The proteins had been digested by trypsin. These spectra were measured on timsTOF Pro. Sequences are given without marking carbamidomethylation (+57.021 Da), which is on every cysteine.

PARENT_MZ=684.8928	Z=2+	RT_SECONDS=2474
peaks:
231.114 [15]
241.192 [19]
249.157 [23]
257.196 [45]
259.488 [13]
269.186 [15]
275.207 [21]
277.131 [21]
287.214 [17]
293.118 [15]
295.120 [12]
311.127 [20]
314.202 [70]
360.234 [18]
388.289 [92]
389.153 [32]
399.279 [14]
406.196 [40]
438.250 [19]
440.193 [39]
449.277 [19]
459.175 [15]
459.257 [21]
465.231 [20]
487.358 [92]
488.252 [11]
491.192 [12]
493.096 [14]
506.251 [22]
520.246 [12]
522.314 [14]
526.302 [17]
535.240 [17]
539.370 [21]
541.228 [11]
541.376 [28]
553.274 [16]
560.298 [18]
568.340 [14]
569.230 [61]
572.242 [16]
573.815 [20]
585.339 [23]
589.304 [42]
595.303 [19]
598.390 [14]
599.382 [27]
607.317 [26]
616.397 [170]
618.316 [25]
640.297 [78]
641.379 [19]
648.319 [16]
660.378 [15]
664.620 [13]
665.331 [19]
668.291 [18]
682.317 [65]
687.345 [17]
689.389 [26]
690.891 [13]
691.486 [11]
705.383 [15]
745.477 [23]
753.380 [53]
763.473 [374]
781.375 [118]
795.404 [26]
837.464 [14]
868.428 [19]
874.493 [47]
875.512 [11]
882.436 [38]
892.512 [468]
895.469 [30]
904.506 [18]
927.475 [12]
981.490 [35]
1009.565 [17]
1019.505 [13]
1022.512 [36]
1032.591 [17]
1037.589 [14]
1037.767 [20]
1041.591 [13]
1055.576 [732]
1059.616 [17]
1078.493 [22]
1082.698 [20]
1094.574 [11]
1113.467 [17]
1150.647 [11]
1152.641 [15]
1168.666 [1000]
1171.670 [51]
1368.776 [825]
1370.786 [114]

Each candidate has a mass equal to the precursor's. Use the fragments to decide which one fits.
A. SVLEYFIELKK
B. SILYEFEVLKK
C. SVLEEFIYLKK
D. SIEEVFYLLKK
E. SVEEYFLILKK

Option B: SILYEFEVLKK. Tally of matched b and y ions: 5 for A, 14 for B, 5 for C, 6 for D and 5 for E.

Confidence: confident
Identified fragments: 257.196 = y2-H2O, 275.207 = y2, 314.202 = b3, 388.289 = y3, 406.196 = internal LYE, 438.250 = y7-NH3^2, 459.257 = b4-H2O, 487.358 = y4, 598.390 = y5-H2O, 599.382 = y5-NH3, 616.397 = y5, 641.379 = y10^2, 753.380 = b6, 763.473 = y6, 874.493 = y7-H2O, 882.436 = b7, 892.512 = y7, 981.490 = b8, 1055.576 = y8, 1094.574 = b9, 1150.647 = y9-H2O, 1168.666 = y9, 1368.776 = parent